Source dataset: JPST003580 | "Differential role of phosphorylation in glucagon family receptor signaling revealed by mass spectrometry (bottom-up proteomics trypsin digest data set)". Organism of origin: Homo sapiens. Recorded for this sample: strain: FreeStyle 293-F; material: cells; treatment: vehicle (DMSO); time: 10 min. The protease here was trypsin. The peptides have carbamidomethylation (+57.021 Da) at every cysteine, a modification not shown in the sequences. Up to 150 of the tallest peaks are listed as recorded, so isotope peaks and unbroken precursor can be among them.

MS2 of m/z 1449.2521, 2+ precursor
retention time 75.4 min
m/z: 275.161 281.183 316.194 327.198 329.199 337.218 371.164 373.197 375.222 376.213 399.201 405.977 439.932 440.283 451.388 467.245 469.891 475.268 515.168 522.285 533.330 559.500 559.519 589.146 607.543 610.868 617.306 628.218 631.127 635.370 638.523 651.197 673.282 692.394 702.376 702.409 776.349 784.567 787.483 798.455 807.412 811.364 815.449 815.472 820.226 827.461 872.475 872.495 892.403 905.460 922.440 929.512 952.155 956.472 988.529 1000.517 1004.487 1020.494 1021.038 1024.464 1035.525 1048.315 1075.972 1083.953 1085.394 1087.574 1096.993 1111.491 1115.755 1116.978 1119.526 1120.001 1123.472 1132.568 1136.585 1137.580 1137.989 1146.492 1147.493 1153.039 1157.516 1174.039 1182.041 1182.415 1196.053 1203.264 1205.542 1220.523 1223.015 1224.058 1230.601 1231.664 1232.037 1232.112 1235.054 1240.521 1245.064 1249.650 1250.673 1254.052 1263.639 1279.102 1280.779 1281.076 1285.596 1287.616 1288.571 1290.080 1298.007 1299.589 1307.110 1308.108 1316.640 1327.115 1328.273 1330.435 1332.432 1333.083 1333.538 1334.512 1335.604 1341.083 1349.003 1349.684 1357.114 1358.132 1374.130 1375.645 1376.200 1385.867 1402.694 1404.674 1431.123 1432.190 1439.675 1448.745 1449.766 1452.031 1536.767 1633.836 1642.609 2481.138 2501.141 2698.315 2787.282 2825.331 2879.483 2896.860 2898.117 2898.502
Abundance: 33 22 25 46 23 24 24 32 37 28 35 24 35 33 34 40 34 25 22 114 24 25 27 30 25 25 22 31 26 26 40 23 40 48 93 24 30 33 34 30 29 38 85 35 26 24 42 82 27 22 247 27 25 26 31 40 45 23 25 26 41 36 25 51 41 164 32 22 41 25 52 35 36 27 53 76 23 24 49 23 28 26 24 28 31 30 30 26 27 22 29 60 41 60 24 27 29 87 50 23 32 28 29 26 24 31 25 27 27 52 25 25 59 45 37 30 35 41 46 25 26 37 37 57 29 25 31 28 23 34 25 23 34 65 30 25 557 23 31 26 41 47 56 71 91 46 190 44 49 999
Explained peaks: 375.222 [y3], 522.285 [y4], 635.370 [y5], 692.394 [y6], 807.412 [y7], 922.440 [y8], 1035.525 [y9], 1136.585 [y10], 1249.650 [y11], 327.198 [b3], 440.283 [b4], 702.376 [b6], 815.472 [b7], 872.495 [b8], 929.512 [b9], 1087.574 [b11], 1349.684 [b13], 1119.526 [y10-NH3], 1231.664 [y11-H2O], 798.455 [b7-NH3]
Assignment: NVLIFDLGGGTFDVSILTIDDGIFEVK - very high, 99%
Formula: C134H209N29O42 | Precursor error: -7.4 ppm | Cleavages seen: 17 of 26 | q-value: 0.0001 | Measured neutral mass: 2896.490 Da